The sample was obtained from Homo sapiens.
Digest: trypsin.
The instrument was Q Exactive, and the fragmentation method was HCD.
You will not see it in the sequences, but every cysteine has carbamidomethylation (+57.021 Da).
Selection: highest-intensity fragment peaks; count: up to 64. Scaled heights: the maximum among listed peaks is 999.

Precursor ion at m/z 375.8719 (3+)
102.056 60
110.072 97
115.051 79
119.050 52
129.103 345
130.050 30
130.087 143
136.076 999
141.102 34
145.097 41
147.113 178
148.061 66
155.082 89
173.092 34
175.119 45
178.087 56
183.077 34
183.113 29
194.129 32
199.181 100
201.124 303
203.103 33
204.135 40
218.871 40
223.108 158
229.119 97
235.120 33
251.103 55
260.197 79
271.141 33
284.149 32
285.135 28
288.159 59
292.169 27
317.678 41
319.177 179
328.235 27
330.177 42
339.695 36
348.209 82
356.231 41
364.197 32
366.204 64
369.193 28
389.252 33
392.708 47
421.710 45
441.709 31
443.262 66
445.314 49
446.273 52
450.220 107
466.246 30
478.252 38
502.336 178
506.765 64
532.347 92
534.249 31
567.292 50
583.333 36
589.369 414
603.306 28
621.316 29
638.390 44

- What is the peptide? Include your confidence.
  ILDSNHGK[+114.0429]K
Probability correct: 99%

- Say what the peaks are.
  110.07 immonium H | 129.10 y1-H2O | 130.09 y1-NH3 | 147.11 y1 | 199.18 a2 | 292.17 y4^2+ | 389.25 y2 | 392.71 y6^2+ | 441.71 y7-NH3^2+ | 446.27 y3 | 450.22 y7^2+ | 506.77 y8^2+ | 583.33 y4

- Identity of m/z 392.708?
  m/z: 392.708 | Ion: y6^2+ | Description: the last 6 residues (SNHGKK), charge 2+

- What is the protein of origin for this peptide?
  Superkiller complex protein 3 (SKIC3, Q6PGP7), residues 1223 to 1231.

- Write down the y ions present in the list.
  y1, y2, y3, y4, y6, y7 and y8.